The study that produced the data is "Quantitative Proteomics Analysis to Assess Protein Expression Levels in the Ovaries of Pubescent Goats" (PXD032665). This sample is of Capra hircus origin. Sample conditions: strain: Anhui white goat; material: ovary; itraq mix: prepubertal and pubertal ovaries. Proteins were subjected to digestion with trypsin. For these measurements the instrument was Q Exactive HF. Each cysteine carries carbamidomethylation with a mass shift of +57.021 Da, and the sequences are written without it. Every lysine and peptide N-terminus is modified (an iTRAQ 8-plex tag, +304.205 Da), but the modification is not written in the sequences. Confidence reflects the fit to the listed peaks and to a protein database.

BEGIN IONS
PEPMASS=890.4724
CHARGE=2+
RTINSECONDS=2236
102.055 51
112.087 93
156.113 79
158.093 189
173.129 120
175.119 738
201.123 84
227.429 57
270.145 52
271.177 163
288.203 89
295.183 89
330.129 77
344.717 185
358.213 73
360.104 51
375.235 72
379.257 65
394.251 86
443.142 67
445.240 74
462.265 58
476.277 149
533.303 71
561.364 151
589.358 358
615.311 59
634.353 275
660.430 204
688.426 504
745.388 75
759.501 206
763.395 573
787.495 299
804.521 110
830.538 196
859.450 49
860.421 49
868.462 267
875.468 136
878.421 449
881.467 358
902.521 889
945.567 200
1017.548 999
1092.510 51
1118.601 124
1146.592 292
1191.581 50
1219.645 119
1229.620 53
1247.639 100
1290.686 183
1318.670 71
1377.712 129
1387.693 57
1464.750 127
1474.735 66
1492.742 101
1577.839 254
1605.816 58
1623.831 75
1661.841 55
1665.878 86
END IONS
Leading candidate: unidentified
Precursor neutral mass: 1778.930 Da